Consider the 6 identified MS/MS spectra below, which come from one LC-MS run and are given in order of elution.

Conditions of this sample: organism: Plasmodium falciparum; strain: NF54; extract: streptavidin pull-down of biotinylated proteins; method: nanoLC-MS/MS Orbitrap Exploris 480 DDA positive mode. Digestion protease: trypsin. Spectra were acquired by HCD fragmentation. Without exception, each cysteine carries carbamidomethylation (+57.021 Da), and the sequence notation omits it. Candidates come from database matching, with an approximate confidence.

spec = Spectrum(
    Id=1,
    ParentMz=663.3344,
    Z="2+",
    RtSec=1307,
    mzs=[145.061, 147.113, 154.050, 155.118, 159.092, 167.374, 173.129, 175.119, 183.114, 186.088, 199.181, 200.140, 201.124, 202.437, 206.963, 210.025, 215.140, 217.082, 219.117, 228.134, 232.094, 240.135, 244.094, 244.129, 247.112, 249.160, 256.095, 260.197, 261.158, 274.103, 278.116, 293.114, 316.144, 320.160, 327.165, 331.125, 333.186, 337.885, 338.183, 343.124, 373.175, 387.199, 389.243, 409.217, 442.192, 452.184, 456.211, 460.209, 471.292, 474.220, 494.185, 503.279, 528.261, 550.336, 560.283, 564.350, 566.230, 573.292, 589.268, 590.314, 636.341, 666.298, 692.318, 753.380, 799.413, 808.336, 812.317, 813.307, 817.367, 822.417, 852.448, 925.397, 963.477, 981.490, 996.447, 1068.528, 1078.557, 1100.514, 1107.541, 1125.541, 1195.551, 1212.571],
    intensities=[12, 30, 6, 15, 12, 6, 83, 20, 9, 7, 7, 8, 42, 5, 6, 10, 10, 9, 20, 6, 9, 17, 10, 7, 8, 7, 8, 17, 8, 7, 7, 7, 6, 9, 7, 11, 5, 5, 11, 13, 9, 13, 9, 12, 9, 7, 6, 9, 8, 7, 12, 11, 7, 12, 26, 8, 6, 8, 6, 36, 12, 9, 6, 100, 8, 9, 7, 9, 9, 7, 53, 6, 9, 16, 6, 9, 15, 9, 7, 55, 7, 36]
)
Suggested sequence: LSGSEVYSNEIK (very high, 99%)
Mods: none
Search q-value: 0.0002
Precursor neutral mass: 1324.654 Da
Matched peaks:
| m/z | ion |
|---|---|
| 147.113 | y1 +K |
| 260.197 | y2 +I |
| 389.243 | y3 +E |
| 503.279 | y4 +N |
| 590.314 | y5 +S |
| 753.380 | y6 +Y |
| 852.448 | y7 +V |
| 981.490 | y8 +E |
| 1068.528 | y9 +S |
| 1125.541 | y10 +G |
| 1212.571 | y11 +S |
| 201.124 | b2 +LS |
| 474.220 | b5 +GSE |
| 573.292 | b6 +V |
| 963.477 | y8-H2O |
| 1107.541 | y10-H2O |
| 1195.551 | y11-NH3 |
| 183.114 | b2-H2O |
| 240.135 | b3-H2O |
| 327.165 | b4-H2O |
| 456.211 | b5-H2O |
| 173.129 | a2 |
| 145.061 | SG internal |
| 217.082 | SE internal |
| 232.094 | SGS internal |
| 244.094 | NE internal |
| 256.095 | GSE-H2O internal |
| 274.103 | GSE internal |
| 331.125 | SNE internal |
| 373.175 | GSEV internal |

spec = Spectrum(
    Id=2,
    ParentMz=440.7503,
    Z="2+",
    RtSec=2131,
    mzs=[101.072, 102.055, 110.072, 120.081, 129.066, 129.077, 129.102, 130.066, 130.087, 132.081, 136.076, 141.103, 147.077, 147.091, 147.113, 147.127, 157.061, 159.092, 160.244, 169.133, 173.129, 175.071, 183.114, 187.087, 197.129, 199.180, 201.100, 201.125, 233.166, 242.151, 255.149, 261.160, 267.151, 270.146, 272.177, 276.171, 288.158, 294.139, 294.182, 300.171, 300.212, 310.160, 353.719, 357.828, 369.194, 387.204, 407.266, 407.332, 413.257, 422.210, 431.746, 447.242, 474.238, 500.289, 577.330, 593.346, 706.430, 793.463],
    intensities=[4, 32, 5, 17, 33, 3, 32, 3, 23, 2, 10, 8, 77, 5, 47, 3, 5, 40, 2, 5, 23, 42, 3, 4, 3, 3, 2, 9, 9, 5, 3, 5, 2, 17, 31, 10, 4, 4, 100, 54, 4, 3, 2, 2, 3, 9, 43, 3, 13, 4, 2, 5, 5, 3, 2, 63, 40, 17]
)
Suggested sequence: SSLWIFK (very high, 99%)
Mods: none
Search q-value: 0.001
Precursor neutral mass: 879.486 Da
Matched peaks:
| m/z | ion |
|---|---|
| 147.113 | y1 +K |
| 294.182 | y2 +F |
| 407.266 | y3 +I |
| 593.346 | y4 +W |
| 706.430 | y5 +L |
| 353.719 | y5^2 |
| 793.463 | y6 +S |
| 175.071 | b2 +SS |
| 288.158 | b3 +L |
| 474.238 | b4 +W |
| 129.102 | y1-H2O |
| 130.087 | y1-NH3 |
| 276.171 | y2-H2O |
| 157.061 | b2-H2O |
| 270.146 | b3-H2O |
| 147.077 | a2 |
| 431.746 | prec-H2O^2 |
| 173.129 | SL-CO internal |
| 183.114 | SL-H2O internal |
| 201.125 | SL internal |
| 233.166 | IF-CO internal |
| 261.160 | IF internal |
| 272.177 | LW-CO internal |
| 300.171 | LW internal |
| 369.194 | SLW-H2O internal |
| 387.204 | SLW internal |
| 413.257 | LWI internal |
| 447.242 | WIF internal |
| 500.289 | SLWI internal |
| 120.081 | immonium F |
| 159.092 | immonium W |

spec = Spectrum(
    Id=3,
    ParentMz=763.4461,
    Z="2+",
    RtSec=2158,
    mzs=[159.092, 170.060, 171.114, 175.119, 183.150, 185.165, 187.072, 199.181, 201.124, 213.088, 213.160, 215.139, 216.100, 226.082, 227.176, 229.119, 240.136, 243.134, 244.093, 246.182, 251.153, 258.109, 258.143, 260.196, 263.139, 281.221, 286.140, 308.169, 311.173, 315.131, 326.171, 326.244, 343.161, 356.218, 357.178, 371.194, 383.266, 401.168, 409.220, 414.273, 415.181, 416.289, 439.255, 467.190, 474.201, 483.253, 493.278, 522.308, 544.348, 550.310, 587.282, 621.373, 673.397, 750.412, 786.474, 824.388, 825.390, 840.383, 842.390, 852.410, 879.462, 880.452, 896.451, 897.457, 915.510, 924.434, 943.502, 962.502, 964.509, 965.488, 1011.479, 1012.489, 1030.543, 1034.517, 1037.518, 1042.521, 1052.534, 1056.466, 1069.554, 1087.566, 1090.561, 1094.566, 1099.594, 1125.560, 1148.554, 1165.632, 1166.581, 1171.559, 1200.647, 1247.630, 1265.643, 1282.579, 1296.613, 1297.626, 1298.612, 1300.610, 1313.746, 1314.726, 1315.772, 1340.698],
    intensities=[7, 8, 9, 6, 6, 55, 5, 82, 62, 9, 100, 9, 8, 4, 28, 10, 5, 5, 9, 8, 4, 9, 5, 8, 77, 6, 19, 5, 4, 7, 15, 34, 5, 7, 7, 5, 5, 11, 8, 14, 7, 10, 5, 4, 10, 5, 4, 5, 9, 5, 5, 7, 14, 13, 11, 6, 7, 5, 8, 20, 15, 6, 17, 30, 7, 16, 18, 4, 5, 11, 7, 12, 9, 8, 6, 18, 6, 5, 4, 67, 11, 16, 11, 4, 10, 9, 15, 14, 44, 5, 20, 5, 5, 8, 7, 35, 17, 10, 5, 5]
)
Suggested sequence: VLIIGDEIEQGIVK (very high, 99%)
Mods: none
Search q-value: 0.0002
Precursor neutral mass: 1524.878 Da
Matched peaks:
| m/z | ion |
|---|---|
| 246.182 | y2 +VK |
| 416.289 | y4 +GI |
| 544.348 | y5 +Q |
| 673.397 | y6 +E |
| 786.474 | y7 +I |
| 915.510 | y8 +E |
| 1030.543 | y9 +D |
| 1087.566 | y10 +G |
| 1200.647 | y11 +I |
| 1313.746 | y12 +I |
| 213.160 | b2 +VL |
| 326.244 | b3 +I |
| 1069.554 | y10-H2O |
| 185.165 | a2 |
| 286.140 | IGD internal |
| 315.131 | EQG internal |
| 371.194 | IEQ internal |
| 415.181 | IGDE internal |

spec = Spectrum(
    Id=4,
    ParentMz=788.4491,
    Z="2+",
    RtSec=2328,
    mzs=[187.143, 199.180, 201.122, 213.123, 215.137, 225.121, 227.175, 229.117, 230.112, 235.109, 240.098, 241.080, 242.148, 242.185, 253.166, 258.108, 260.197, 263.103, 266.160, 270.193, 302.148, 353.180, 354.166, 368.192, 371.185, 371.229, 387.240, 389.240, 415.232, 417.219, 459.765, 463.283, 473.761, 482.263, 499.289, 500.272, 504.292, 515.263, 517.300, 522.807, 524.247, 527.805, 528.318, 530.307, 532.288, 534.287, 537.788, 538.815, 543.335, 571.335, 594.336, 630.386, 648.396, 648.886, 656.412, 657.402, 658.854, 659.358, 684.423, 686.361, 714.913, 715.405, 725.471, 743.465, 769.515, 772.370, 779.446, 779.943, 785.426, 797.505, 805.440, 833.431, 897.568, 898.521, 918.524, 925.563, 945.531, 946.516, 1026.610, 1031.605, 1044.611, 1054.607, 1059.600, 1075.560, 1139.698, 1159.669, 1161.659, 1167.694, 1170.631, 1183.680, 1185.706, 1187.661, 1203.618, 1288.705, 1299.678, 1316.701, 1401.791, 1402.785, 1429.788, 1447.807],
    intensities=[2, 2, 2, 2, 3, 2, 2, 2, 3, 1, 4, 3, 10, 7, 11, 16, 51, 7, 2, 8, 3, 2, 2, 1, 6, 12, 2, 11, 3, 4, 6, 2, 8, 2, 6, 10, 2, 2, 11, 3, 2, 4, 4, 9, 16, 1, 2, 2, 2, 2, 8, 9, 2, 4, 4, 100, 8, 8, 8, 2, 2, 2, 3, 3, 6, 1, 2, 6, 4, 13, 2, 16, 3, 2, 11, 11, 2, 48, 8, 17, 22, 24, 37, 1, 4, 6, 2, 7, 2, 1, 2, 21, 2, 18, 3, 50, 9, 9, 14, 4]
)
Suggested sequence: FDLRPGFIIQELK (very high, 99%)
Mods: none
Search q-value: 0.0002
Precursor neutral mass: 1574.884 Da
Matched peaks:
| m/z | ion |
|---|---|
| 260.197 | y2 +LK |
| 389.240 | y3 +E |
| 517.300 | y4 +Q |
| 630.386 | y5 +I |
| 743.465 | y6 +I |
| 1044.611 | y9 +PGF |
| 522.807 | y9^2 |
| 657.402 | y11^2 +LR |
| 714.913 | y12^2 +D |
| 263.103 | b2 +FD |
| 532.288 | b4 +LR |
| 686.361 | b6 +PG |
| 833.431 | b7 +F |
| 417.219 | b7^2 |
| 946.516 | b8 +I |
| 473.761 | b8^2 |
| 1059.600 | b9 +I |
| 530.307 | b9^2 |
| 1187.661 | b10 +Q |
| 594.336 | b10^2 |
| 1316.701 | b11 +E |
| 658.854 | b11^2 |
| 1429.788 | b12 +L |
| 242.185 | y2-H2O |
| 371.229 | y3-H2O |
| 499.289 | y4-H2O |
| 500.272 | y4-NH3 |
| 1183.680 | y10-NH3 |
| 648.396 | y11-H2O^2 |
| 648.886 | y11-NH3^2 |
| 515.263 | b4-NH3 |
| 1170.631 | b10-NH3 |
| 1299.678 | b11-NH3 |
| 235.109 | a2 |
| 504.292 | a4 |
| 805.440 | a7 |
| 918.524 | a8 |
| 1031.605 | a9 |
| 1159.669 | a10 |
| 1288.705 | a11 |
| 1401.791 | a12 |
| 779.446 | prec-H2O^2 |
| 779.943 | prec-NH3^2 |
| 199.180 | II-CO internal |
| 201.122 | DL-CO internal |
| 227.175 | II internal |
| 229.117 | DL internal |
| 230.112 | QE-CO internal |
| 240.098 | QE-H2O internal |
| 242.148 | IQ internal |
| 258.108 | QE internal |
| 270.193 | LR internal |
| 302.148 | PGF internal |
| 415.232 | PGFI internal |
| 528.318 | PGFII internal |
| 659.358 | b11^2 iso1 |
| 1402.785 | a12 iso1 |

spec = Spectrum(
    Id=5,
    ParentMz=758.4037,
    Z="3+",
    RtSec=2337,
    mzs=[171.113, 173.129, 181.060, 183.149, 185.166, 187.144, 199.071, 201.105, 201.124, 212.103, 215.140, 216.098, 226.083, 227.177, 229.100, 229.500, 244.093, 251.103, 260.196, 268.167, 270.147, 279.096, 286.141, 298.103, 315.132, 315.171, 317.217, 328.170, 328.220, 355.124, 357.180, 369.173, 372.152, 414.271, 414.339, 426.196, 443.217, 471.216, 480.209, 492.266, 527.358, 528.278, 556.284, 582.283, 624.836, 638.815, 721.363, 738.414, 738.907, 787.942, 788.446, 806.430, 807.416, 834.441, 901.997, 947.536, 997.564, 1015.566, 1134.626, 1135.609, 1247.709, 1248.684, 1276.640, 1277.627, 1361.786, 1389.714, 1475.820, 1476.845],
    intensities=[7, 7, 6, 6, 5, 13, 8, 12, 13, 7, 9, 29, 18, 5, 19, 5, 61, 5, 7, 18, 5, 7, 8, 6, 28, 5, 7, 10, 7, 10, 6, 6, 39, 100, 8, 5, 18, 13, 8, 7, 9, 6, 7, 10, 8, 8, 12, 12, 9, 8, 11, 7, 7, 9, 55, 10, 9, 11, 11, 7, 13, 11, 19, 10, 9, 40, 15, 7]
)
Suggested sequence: NEAGVPMVN[+0.9840]LLHNENIIPGIK (high, 85%)
Mods: deamidation on N9
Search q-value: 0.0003
Precursor neutral mass: 2272.189 Da
Matched peaks:
| m/z | ion |
|---|---|
| 260.196 | y2 +IK |
| 317.217 | y3 +G |
| 414.271 | y4 +P |
| 527.358 | y5 +I |
| 997.564 | y9 |
| 1134.626 | y10 +H |
| 1247.709 | y11 +L |
| 1475.820 | y13 +N[+0.9840]L |
| 738.414 | y13^2 |
| 787.942 | y14^2 +V |
| 901.997 | y16^2 +PM |
| 1015.566 | y19^2 +AGV |
| 244.093 | b2 +NE |
| 315.132 | b3 +A |
| 372.152 | b4 +G |
| 471.216 | b5 +V |
| 1276.640 | b12 |
| 638.815 | b12^2 |
| 226.083 | b2-H2O |
| 298.103 | b3-NH3 |
| 355.124 | b4-NH3 |
| 216.098 | a2 |
| 171.113 | GI internal |
| 201.105 | PM-CO internal |
| 227.177 | LL internal |
| 229.100 | PM internal |
| 268.167 | IPG internal |
| 328.170 | VPM internal |
| 357.180 | ENI internal |
| 556.284 | PMVN[+0.9840]L internal |
| 788.446 | y14^2 iso1 |

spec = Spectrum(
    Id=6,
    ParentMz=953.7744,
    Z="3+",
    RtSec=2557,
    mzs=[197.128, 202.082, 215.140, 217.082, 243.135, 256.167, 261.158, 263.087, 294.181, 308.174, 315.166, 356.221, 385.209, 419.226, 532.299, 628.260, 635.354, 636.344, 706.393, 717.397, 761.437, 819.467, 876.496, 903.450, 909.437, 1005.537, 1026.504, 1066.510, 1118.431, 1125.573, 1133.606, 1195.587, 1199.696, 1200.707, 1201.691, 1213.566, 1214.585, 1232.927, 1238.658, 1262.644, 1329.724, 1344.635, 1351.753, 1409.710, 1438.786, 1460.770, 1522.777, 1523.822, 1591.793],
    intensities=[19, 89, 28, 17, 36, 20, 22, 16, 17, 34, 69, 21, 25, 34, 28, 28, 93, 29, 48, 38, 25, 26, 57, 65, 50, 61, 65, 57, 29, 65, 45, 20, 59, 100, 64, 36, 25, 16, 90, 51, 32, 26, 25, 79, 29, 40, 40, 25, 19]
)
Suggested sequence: SENDSIELDDVANLMFYGEGQIGTNK (high, 90%)
Mods: none
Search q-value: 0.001
Precursor neutral mass: 2858.301 Da
Matched peaks:
| m/z | ion |
|---|---|
| 261.158 | y2 +NK |
| 419.226 | y4 +GT |
| 532.299 | y5 +I |
| 717.397 | y7 +GQ |
| 903.450 | y9 +GE |
| 1066.510 | y10 +Y |
| 1213.566 | y11 +F |
| 1344.635 | y12 +M |
| 217.082 | b2 +SE |
| 1118.431 | b10 |
| 1195.587 | y11-H2O |
| 628.260 | b6-H2O |